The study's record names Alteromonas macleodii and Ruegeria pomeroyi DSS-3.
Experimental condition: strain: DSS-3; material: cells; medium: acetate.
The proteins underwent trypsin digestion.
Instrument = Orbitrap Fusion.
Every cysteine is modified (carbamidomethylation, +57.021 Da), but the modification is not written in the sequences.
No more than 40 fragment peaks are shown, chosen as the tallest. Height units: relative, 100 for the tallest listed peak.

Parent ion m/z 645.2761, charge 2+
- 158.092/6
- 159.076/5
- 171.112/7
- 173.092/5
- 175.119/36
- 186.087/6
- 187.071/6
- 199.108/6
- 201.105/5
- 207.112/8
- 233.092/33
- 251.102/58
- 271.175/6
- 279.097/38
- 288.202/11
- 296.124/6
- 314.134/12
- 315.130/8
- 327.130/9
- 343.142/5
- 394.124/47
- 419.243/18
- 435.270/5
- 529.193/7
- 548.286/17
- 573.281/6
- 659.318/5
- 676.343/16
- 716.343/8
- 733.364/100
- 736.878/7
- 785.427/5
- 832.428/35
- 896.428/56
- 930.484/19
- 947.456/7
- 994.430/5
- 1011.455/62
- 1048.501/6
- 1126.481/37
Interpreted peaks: y1 +R 175.12 | y2 +L 288.20 | y3 +M 419.24 | y4 +E 548.29 | y5 +Q 676.34 | y6 +G 733.36 | y7 +Y 896.43 | y8 +D 1011.46 | y9 +D 1126.48 | b2 +YD 279.10 | b3 +D 394.12 | y1-NH3 158.09 | y2-NH3 271.18 | y5-NH3 659.32 | y6-NH3 716.34 | y8-NH3 994.43 | a2 251.10 | int(GQ) 186.09 | int(GQE) 315.13
Proposed sequence: YDDYGQEMLR, secure
Chemical formula: C55H80N14O20S; Calculated mass: 1288.5394 Da; Mass error: -1.4 ppm; Bonds covered: 9 of 9; Observed mass: 1288.538 Da